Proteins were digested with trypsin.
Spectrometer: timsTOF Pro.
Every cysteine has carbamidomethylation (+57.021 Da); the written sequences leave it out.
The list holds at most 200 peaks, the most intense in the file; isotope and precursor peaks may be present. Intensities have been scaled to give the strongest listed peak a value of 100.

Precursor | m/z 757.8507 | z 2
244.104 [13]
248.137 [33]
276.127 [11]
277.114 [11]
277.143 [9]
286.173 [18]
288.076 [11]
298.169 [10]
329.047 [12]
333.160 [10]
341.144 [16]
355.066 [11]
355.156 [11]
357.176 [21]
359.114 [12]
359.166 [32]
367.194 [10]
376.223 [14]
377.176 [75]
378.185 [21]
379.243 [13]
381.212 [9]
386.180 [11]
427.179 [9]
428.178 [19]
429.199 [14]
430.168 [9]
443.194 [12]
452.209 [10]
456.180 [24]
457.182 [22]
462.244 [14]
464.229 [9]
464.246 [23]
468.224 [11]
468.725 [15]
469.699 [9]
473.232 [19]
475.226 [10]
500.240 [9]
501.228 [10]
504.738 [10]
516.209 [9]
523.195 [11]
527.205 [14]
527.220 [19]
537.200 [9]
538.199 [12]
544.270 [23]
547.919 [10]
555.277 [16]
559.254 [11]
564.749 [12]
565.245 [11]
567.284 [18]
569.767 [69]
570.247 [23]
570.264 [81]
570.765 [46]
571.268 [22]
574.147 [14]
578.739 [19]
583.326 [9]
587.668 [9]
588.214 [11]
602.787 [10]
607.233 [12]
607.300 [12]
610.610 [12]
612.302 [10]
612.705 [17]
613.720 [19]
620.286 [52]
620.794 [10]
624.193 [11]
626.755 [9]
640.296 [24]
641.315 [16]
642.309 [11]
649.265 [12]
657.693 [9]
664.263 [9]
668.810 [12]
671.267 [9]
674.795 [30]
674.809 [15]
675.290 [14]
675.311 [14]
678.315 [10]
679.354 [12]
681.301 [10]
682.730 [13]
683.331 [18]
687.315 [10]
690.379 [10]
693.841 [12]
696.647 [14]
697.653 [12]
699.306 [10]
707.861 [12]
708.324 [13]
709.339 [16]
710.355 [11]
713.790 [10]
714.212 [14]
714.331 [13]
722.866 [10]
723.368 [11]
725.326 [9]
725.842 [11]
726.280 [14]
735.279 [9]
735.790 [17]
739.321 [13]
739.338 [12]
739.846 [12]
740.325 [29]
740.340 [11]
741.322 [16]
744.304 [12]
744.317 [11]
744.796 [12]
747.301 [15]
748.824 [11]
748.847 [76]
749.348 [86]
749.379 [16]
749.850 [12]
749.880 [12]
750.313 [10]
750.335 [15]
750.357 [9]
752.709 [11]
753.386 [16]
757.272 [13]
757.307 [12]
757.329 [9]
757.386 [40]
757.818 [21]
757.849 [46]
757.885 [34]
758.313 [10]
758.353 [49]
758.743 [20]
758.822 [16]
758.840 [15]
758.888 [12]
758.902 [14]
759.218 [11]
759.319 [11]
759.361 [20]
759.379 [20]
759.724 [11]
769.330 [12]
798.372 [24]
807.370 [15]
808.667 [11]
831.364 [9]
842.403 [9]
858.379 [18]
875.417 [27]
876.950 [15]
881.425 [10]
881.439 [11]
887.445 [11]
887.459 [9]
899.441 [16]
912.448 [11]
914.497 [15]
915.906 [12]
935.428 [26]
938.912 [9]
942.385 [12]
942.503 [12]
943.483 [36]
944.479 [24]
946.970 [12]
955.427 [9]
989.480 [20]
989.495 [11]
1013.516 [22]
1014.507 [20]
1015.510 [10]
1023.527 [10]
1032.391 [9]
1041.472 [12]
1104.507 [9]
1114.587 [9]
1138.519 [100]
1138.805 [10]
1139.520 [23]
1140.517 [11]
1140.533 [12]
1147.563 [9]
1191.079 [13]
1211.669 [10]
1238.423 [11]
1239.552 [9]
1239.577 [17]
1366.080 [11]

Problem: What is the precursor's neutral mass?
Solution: Mass (neutral) 1513.687 Da, computed as (m/z − 1.00728) × 2.

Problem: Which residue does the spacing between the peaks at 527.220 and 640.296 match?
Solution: The peaks are 113.076 apart, matching leucine or isoleucine (L/I) with residue mass 113.084.

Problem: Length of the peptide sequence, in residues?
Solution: It contains 13 residues.

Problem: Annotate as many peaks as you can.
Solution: y4 456.180, y5 +A 527.220, y6 +L 640.296, y7 +L 753.386, y8 +Q 881.439, y9 +C 1041.472, y10 +P 1138.519, y10^2+ 569.767, y11 +T 1239.577, y11^2+ 620.286, b3 +QFT 377.176, b7 875.417, b3-18 359.166, b6-18 744.304, b7-17 858.379, a2 248.137, precursor-18^2+ 748.847, precursor-17^2+ 749.348, precursor^2+ 757.849, y10^2+ isotope 570.264, y10^2+ 2nd isotope 570.765, y10^2+ 3rd isotope 571.268, precursor-17^2+ isotope 749.850, precursor^2+ isotope 758.353, y10 isotope 1139.520, y10 2nd isotope 1140.517, y10 2nd isotope 1140.533

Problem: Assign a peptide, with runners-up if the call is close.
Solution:
#1 QFTPCQLLADHAN (confidence 0.98)

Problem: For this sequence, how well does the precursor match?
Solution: That is an error of -7.6 ppm, since the calculated m/z is 757.8565.

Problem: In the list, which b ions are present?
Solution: b3 and b7.